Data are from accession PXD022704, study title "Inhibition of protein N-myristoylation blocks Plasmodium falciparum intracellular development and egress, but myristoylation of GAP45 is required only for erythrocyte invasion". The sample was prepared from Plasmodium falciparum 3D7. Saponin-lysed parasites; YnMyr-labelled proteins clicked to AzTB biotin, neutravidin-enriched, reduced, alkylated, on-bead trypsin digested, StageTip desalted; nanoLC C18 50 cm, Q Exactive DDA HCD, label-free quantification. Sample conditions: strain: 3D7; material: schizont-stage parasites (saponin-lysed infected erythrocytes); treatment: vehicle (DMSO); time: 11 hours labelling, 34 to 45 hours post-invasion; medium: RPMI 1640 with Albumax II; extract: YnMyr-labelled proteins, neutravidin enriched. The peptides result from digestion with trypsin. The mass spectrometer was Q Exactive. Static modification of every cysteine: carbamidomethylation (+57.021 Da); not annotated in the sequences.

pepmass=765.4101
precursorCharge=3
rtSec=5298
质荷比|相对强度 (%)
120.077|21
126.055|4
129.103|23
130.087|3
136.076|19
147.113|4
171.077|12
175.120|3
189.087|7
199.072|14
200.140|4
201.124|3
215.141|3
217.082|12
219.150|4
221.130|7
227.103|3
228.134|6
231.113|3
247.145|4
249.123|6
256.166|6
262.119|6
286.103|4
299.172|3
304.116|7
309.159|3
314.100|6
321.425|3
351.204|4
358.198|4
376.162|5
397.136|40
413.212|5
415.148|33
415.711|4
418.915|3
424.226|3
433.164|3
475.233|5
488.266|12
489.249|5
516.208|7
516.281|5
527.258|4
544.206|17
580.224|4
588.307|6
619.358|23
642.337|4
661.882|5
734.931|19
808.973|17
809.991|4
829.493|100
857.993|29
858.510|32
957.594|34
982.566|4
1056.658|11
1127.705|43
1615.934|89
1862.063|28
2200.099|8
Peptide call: ESDTFVFNNIAVKPIPSLFR 99%
Theoretical neutral mass: 2293.2107 Da
Bonds covered: 11 of 19
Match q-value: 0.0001
Source protein: Aminopeptidase N (M1AAP, O96935)
Location: 715-734
Order not shown by the fragments: E1-S2, D3-T4, N8-I10, P14-I15, P16-F19
Marked peaks: 829.493 y_7+; 1615.934 y_14+; 1127.705 y_10+; 957.594 y_8+; 415.148 b_4-H2O+; 857.993 y_15++; 1862.063 y_16+; 619.358 y_5+; 734.931 y_13++; 199.072 b_2-H2O+; 217.082 b_2+; 1056.658 y_9+; 189.087 a_2+; 304.116 a_3+; 221.130 int(TF-CO); 228.134 int(NI); 314.100 b_3-H2O+; 249.123 int(TF); 262.119 int(FN); 489.249 int(FNNI); 376.162 int(FNN); 413.212 int(NNIA); 475.233 int(VFNN); 200.140 int(NI-CO); 247.145 int(FV); 580.224 b_5+; 219.150 int(FV-CO); 231.113 int(TF-H2O); 201.124 int(SL); 175.120 y_1+; 433.164 b_4+; 299.172 int(NIA)